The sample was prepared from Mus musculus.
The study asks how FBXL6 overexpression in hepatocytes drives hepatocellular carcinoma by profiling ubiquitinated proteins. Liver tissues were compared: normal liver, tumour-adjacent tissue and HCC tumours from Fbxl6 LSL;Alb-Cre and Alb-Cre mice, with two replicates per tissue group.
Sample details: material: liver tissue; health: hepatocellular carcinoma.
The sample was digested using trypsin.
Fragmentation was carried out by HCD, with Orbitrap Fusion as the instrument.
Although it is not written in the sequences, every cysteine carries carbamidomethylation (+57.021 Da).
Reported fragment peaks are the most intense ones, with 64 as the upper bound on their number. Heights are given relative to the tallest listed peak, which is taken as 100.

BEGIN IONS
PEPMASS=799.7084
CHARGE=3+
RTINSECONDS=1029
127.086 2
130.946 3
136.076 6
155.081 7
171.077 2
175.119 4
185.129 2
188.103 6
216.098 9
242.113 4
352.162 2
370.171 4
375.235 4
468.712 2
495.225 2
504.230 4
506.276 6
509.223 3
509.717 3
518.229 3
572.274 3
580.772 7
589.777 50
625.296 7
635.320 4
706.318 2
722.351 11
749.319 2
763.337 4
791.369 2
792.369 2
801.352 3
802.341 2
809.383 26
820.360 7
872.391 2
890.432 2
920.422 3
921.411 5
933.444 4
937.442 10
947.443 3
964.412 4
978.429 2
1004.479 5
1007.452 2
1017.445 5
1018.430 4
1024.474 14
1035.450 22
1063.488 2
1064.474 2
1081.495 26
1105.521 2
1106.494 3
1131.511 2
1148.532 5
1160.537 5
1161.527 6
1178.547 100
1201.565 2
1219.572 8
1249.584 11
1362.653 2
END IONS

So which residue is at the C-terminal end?
R (arginine).

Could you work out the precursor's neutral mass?
2396.103 Da; that is (m/z − 1.00728) times 3.

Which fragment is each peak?
127.086: int(PG-CO)
136.076: Imm-Y
155.081: int(PG)
175.119: y1
185.129: int(AL)
188.103: a2
216.098: b2
242.113: int(PGS)
370.171: int(PGSQ)
375.235: y3
504.230: y9-NH3 2+
506.276: y4
509.223: b10-H2O 2+
509.717: b10-NH3 2+
518.229: b10 2+
572.274: b5
580.772: y11-H2O 2+
589.777: y11 2+
625.296: y12 2+
635.320: y5
722.351: y6
791.369: y7-H2O
801.352: b8
809.383: y7
920.422: y8-NH3
937.442: y8
964.412: b9
1007.452: y9-NH3
1017.445: b10-H2O
1018.430: b10-NH3
1024.474: y9
1035.450: b10
1063.488: y10-H2O
1064.474: y10-NH3
1081.495: y10
1131.511: b11-NH3
1148.532: b11
1160.537: y11-H2O
1161.527: y11-NH3
1178.547: y11
1201.565: b12-H2O
1219.572: b12
1249.584: y12

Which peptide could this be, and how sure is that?
NTGGK[GG]GGDYALAPGSQSSEMSLR
Match confidence: 0.99
Other contenders: none found

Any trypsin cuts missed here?
Zero.